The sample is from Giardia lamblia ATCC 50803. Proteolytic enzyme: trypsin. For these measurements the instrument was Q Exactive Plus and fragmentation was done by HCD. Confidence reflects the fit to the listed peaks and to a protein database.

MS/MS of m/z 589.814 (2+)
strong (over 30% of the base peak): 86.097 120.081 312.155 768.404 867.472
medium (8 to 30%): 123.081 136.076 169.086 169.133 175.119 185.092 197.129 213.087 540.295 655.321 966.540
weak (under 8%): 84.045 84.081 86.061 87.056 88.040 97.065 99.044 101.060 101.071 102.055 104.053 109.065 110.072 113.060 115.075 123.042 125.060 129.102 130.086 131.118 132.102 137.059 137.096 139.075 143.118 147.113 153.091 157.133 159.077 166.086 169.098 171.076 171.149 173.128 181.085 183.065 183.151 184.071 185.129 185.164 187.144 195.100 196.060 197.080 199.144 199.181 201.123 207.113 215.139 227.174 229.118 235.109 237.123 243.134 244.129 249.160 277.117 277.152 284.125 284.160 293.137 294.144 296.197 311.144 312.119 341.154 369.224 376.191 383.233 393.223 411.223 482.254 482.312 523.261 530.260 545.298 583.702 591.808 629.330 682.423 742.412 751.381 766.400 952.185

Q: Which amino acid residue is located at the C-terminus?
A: Arginine, written R.

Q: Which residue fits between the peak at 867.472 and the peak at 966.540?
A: They sit 99.068 apart, and that matches valine (V) (residue mass 99.068).

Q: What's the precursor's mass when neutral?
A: 1177.613 Da, which is the difference m/z − 1.00728 multiplied by 2.

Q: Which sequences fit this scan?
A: DPVVLDFFAR (prob. 99%)

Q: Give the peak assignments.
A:
imm. L/I	86.097
imm. F	120.081
y7	867.472
y6	768.404
b3	312.155
y4	540.295
b2	213.087
y5	655.321
a2	185.092
y1	175.119
y8	966.540
int PV	197.129
int PV-CO	169.133
b4	411.223
int LD-CO	201.123
int VV	199.144
int VV-CO	171.149
b3-H2O	294.144
a3	284.160
y3	393.223
a1	88.040
int LD	229.118
int PVV	296.197
y6-NH3	751.381
y4-NH3	523.261

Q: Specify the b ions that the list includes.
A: b2, b3 and b4.